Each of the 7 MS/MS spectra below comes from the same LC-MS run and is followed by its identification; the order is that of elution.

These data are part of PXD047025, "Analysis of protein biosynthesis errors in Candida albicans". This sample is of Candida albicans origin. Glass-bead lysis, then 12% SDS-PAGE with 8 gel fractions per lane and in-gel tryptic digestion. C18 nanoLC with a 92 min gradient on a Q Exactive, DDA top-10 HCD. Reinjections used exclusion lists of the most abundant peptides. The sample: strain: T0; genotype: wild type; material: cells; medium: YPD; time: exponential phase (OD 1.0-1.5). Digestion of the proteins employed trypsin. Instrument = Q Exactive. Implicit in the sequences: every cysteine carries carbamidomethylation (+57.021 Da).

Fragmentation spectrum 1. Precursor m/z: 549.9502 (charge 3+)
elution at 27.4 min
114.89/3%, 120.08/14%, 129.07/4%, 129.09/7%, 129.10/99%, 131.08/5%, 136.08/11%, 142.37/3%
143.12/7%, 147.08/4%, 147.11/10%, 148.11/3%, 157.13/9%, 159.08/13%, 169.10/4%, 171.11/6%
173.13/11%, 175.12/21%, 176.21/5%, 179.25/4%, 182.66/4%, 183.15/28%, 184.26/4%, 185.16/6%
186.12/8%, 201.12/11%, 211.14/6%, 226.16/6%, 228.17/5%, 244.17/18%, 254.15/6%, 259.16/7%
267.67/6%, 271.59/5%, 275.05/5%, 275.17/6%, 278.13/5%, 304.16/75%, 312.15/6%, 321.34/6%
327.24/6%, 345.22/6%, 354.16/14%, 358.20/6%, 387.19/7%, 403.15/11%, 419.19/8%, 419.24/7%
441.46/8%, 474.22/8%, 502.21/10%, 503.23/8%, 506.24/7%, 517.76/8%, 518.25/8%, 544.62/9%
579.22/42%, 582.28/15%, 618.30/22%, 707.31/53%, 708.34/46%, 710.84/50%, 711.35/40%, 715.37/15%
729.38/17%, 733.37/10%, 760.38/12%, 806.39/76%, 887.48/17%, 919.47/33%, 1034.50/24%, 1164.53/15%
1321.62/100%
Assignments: 175.12: y1 +R | 304.16: y2 +E | 419.19: y3 +D | 579.22: y4 +C | 707.31: y5 +K | 354.16: y5++ | 806.39: y6 +V | 919.47: y7 +I | 1034.50: y8 +D | 517.76: y8++ | 1321.62: y11 +SAE | 710.84: y12++ +V | 760.38: y13++ +V | 228.17: b2 +KV | 327.24: b3 +V | 729.38: b7 | 211.14: b2-NH3 | 131.08: int. SA-CO | 159.08: int. SA | 387.19: int. VSAE | 403.15: int. SAED | 503.23: int. VKCD
Call: KVVSAEDIVKCDER
P(correct): 0.99
Error: -0.6 ppm | Share of listed intensity explained: 50% | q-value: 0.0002

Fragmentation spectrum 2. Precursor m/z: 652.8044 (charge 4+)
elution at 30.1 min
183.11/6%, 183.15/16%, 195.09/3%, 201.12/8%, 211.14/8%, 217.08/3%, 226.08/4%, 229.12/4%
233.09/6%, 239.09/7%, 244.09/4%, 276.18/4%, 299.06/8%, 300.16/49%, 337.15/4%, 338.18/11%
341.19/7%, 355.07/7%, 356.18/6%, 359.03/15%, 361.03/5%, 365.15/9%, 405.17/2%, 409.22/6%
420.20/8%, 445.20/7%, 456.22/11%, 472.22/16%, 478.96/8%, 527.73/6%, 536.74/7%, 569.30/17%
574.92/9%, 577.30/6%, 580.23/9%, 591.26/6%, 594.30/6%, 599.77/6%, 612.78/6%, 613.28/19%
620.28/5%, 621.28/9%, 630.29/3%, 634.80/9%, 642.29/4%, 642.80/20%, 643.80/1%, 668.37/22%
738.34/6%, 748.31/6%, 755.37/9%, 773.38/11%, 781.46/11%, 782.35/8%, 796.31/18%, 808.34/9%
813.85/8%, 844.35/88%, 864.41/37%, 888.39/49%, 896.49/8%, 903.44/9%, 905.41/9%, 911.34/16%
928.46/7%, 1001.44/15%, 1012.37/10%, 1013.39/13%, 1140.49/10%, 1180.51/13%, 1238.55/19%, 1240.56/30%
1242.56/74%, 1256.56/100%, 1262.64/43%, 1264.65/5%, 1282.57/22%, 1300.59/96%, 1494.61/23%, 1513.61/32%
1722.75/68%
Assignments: 420.20: y4 | 580.23: y5 +C | 796.31: y7 +SE | 911.34: y8 +D | 1012.37: y9 +T | 1140.49: y10 +K | 1722.75: y15 | 574.92: y15+++ | 300.16: b5++ | 773.38: b7 +SS | 1494.61: y13-H2O | 226.08: b2-NH3 | 755.37: b7-H2O | 1180.51: b21-NH3++
Call: NQKVESSIPIEQDKTDSECGMGR
P(correct): 0.90
Error: -0.8 ppm | Share of listed intensity explained: 20% | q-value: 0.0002

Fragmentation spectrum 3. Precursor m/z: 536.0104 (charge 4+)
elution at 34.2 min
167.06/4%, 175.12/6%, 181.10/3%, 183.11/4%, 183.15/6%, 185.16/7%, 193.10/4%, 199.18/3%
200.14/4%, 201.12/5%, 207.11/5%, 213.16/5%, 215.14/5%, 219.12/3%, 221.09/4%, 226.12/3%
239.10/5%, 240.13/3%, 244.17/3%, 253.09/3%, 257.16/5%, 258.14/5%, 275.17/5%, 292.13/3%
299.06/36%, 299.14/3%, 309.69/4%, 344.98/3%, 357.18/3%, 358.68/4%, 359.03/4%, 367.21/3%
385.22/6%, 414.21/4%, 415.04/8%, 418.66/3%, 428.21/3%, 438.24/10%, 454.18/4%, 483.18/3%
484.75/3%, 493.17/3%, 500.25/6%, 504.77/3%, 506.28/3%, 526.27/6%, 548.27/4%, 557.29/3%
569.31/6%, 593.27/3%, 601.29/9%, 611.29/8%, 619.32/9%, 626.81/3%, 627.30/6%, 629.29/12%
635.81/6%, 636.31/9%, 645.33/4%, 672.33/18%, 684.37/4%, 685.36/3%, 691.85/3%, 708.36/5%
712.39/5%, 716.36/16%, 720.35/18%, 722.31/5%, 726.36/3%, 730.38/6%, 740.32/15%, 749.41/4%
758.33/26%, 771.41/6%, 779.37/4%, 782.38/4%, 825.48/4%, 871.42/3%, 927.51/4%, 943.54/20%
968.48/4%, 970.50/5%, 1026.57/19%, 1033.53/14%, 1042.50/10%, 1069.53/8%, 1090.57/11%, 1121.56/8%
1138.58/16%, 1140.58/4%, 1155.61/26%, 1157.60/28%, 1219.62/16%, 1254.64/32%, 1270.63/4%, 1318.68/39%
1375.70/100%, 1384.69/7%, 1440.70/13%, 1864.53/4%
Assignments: 385.22: y3 +HTK | 500.25: y4 +D | 629.29: y5 +E | 758.33: y6 +E | 871.42: y7 +I | 726.36: b6 | 428.21: b7++ +E | 968.48: b8 +I | 484.75: b8++ | 1069.53: b9 +T | 357.18: b9+++ | 1270.63: b11 +SN | 635.81: b11++ | 367.21: y3-H2O | 611.29: y5-H2O | 740.32: y6-H2O | 708.36: b6-H2O | 526.27: b9-H2O++ | 1138.58: b10-H2O | 626.81: b11-H2O++ | 627.30: b11-NH3++ | 636.31: b11++ 13C
Call: MDKLTHEITSNIEEDHTK
P(correct): 0.99
Error: +0.9 ppm | Share of listed intensity explained: 18% | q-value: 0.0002

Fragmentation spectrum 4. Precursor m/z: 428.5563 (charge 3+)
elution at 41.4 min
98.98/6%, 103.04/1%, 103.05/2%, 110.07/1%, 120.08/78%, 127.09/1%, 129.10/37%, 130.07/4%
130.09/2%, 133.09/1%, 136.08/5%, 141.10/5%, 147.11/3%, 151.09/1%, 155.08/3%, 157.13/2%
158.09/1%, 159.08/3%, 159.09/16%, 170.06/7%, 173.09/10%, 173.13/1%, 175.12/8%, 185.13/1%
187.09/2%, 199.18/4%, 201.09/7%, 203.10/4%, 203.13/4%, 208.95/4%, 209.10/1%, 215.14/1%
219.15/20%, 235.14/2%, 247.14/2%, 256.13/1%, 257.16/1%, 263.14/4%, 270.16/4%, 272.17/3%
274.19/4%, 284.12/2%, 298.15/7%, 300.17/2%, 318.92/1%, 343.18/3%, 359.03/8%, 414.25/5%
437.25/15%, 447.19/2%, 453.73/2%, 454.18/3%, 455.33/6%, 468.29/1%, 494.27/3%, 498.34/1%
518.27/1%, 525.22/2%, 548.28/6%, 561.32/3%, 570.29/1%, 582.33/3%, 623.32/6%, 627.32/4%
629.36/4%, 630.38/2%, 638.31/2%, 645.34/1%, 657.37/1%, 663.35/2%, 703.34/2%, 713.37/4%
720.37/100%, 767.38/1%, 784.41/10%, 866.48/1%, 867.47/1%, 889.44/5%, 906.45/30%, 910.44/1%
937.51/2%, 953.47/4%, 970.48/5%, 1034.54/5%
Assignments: 147.11: y1 +K | 468.29: y4 +HAL | 582.33: y5 +N | 713.37: y6 +M | 784.41: y7 +A | 970.48: y8 +W | 201.09: b2 +AE | 129.10: y1-H2O | 130.09: y1-NH3 | 767.38: y7-NH3 | 953.47: y8-NH3 | 173.09: a2 | 110.07: immonium H | 159.09: immonium W
Call: AELWAMNHALK
P(correct): 0.90
Error: -1.7 ppm | Share of listed intensity explained: 20% | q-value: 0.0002

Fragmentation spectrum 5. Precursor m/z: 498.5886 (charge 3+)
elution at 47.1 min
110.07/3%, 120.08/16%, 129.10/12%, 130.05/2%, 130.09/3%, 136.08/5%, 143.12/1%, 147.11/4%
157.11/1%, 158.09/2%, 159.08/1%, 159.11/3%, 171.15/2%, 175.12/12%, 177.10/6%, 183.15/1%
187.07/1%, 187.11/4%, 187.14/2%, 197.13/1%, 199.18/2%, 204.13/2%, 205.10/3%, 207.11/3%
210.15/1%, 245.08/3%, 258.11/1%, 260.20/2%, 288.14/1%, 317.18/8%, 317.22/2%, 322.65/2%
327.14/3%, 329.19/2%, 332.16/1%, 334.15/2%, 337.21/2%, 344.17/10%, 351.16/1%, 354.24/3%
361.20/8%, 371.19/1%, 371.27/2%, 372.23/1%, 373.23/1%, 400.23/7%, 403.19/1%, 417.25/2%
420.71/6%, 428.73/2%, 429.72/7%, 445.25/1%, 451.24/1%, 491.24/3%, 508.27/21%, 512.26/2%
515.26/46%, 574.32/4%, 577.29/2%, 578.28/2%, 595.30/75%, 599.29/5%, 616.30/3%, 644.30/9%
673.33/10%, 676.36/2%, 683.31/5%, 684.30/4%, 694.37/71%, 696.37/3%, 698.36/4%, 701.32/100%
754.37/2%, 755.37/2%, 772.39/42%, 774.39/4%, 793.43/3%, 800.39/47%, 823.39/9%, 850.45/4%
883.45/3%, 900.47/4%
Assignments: 175.12: y1 +R | 361.20: y2 +W | 508.27: y3 +F | 595.30: y4 +S | 694.37: y5 +V | 793.43: y6 +V | 850.45: y7 +G | 329.19: b3 +RTA | 400.23: b4 +A | 515.26: b5 +D | 644.30: b6 +E | 322.65: b6++ | 701.32: b7 +G | 351.16: b7++ | 800.39: b8 +V | 157.11: y1-H2O | 158.09: y1-NH3 | 344.17: y2-NH3 | 491.24: y3-NH3 | 577.29: y4-H2O | 676.36: y5-H2O | 683.31: b7-H2O | 684.30: b7-NH3 | 372.23: a4 | 673.33: a7 | 772.39: a8 | 159.08: int. AD-CO | 159.11: int. VS-CO | 187.07: int. AD | 187.11: int. VS | 245.08: int. DE | 258.11: int. AAD | 334.15: int. FW | 120.08: immonium F
Call: RTAADEGVVSFWR
P(correct): 0.99
Error: +1.1 ppm | Share of listed intensity explained: 78% | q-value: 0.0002

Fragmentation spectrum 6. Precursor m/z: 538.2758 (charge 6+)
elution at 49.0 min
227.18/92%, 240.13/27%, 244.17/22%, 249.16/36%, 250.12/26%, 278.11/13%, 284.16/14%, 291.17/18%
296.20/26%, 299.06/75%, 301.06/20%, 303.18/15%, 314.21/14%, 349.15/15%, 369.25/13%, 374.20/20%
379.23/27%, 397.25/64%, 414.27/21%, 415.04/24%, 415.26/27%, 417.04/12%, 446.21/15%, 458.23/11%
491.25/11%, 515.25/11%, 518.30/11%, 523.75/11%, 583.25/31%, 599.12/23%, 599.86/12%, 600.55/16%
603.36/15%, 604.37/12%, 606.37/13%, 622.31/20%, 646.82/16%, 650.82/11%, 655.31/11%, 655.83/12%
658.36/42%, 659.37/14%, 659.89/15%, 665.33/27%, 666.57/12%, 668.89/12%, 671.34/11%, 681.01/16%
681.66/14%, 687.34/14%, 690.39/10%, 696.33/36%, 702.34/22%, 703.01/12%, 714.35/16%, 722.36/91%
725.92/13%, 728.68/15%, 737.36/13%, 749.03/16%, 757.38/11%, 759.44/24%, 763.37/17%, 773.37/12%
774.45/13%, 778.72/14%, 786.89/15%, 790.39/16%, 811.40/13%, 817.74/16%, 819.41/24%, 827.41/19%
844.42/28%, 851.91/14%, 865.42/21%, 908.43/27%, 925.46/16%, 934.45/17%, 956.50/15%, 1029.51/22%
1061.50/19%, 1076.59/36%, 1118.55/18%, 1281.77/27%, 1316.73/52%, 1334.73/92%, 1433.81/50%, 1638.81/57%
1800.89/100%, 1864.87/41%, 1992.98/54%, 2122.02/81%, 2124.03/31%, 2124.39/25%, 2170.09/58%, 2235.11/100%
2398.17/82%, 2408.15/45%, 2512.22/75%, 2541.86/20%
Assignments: 291.17: y3 +GSK | 665.33: y7 | 722.36: y8 +G | 908.43: y9 +W | 786.89: y14++ | 1864.87: y16 +YE | 622.31: y16+++ | 1992.98: y17 +K | 2122.02: y18 +E | 1061.50: y18++ | 2235.11: y19 +I | 2398.17: y20 +Y | 2512.22: y21 +N | 227.18: b2 +LI | 314.21: b3 +S | 415.26: b4 +T | 374.20: y4-CH4SO | 658.36: y8-CH4SO | 446.21: y9-NH3++ | 1800.89: y16-CH4SO | 1029.51: y18-CH4SO++ | 296.20: b3-H2O | 397.25: b4-H2O | 349.15: int. ANY
Call: LISTINANYIEKYEENRKHWGGGIM(+15.99)GSK
P(correct): 0.99
Error: +0.8 ppm | Share of listed intensity explained: 40% | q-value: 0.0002

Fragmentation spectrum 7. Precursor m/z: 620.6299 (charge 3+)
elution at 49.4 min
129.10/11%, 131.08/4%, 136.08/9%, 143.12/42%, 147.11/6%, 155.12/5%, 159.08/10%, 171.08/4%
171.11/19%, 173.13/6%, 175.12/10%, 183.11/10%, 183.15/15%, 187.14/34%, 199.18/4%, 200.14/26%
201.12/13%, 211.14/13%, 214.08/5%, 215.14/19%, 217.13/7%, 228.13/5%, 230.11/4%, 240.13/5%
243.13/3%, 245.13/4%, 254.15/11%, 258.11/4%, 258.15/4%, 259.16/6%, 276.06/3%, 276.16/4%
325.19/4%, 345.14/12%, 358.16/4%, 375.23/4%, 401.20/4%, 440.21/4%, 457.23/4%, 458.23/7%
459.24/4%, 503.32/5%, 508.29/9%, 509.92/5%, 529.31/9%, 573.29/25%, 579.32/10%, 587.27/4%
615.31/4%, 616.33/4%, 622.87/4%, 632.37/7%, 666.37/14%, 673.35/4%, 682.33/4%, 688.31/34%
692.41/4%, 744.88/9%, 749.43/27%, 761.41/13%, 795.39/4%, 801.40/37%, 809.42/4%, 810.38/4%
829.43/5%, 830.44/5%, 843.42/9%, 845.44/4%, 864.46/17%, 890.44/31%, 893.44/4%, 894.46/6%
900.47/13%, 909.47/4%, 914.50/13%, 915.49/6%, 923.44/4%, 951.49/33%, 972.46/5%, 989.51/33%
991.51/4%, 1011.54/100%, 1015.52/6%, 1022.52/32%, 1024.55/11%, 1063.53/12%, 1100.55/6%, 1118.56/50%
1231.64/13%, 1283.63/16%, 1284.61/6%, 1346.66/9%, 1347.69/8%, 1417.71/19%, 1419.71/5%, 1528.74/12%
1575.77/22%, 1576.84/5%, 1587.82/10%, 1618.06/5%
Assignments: 175.12: y1 +R | 529.31: y5 | 666.37: y6 +H | 829.43: y7 +Y | 900.47: y8 +A | 1063.53: y9 +Y | 228.13: y4-NH3++ | 214.08: b3-H2O | 136.08: immonium Y
Call: SGSTPFGYYAYHGPSIR
P(correct): 0.90
Error: +2.2 ppm | Share of listed intensity explained: 7% | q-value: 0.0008
Further peaks fit a co-eluting peptide: AVLSAADIEVEEEKVEK/3 at m/z 620.33, with 147.11: y1 | 171.11: b2 | 276.16: y2 | 375.23: y3 | 503.32: y4 | 632.37: y5 | 761.41: y6 | 890.44: y7 | 1118.56: y9 | 1231.64: y10 | 1346.66: y11 | 1417.71: y12 | 1575.77: y14